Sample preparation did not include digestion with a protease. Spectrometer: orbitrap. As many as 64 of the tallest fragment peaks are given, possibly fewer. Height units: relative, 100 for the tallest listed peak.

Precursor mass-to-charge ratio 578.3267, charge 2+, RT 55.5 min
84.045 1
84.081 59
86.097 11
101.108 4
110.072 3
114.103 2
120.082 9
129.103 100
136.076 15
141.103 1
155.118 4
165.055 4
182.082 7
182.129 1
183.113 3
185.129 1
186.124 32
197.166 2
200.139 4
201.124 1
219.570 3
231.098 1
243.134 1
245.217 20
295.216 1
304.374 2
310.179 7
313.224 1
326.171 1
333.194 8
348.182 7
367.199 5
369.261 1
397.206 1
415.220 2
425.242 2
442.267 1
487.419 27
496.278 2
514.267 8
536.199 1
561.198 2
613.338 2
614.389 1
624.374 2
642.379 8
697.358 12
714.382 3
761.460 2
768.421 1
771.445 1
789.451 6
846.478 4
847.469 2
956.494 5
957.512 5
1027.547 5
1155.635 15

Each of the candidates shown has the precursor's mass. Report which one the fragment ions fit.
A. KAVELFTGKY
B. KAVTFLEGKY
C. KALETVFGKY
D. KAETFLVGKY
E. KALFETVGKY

C, which is KALETVFGKY. The counts of b and y ions that match are 9 for A, 9 for B, 14 for C, 9 for D and 10 for E.

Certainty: near certain, 99%
Peak annotations: {"y1": 182.082, "y2": 310.179, "y3": 367.199, "y4": 514.267, "y5": 613.338, "y6": 714.382, "y8": 956.494, "y9": 1027.547, "b2": 200.139, "b3": 313.224, "b4": 442.267, "b6": 642.379, "b7": 789.451, "b8": 846.478, "y6-NH3": 697.358, "b2-H2O": 182.129, "b2-NH3": 183.113, "b3-H2O": 295.216, "b4-NH3": 425.242, "b6-H2O": 624.374, "b7-H2O": 771.445, "b8-NH3^2": 415.220, "a1": 101.108, "a6": 614.389, "a7": 761.460, "parent": 1155.635, "int FGK": 333.194, "imm. E-H2O": 84.045, "imm. K-NH3": 84.081, "imm. L/I": 86.097, "imm. F": 120.082, "imm. Y": 136.076}